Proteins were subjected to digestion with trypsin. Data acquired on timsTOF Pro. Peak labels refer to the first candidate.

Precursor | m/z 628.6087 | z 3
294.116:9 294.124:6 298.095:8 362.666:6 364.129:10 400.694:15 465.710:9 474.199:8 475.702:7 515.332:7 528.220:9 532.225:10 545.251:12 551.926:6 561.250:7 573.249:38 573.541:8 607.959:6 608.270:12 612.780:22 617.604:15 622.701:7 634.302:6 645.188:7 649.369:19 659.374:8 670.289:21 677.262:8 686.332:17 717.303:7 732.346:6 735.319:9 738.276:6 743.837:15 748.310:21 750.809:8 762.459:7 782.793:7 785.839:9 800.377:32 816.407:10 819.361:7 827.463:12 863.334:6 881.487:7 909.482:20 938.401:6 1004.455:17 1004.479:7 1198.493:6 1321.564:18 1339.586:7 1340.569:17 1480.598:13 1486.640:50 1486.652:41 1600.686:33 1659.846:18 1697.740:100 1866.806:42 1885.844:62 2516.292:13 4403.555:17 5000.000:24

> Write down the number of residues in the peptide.
Residues: 15.

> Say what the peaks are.
y4 = 573.249, y5 = 686.332, y6 = 800.377, y6++ = 400.694, y8 = 1004.455, y10++ = 612.780, y13 = 1600.686, y14 = 1697.740, b6 = 717.303, b10 = 1198.493, y7-NH3++ = 465.710, y11-NH3 = 1321.564, b4-H2O = 528.220, b7-NH3 = 863.334, internal-PDFN = 474.199

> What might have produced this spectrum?
WPDFNGYGFNLHC[Carbamidomethyl]EK - 0.99

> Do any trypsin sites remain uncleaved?
Missed cleavages: none.